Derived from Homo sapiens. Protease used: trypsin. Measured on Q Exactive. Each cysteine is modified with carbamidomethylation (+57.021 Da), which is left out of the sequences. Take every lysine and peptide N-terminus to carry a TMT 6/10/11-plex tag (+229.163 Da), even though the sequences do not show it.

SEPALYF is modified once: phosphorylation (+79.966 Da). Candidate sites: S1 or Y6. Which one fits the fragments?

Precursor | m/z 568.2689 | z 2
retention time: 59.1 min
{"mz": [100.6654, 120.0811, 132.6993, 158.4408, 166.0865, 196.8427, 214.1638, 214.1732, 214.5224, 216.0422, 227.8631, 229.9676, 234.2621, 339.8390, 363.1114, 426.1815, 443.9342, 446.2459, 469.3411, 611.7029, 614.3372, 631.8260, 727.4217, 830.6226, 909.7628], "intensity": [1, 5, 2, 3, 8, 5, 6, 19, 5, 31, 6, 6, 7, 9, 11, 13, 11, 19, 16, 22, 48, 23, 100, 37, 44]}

The position is Y6, as in SEPALY[Phospho]F. Agreement with b2+ at 446.2459, b4+ at 614.3372 and b5+ at 727.4217 is found for Y6 but not for S1.

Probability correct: 0.95
Ion assignments: 120.0811 is imm. F, 166.0865 is y1+, 216.0422 is imm. Y(ph), 446.2459 is b2+, 614.3372 is b4+, 727.4217 is b5+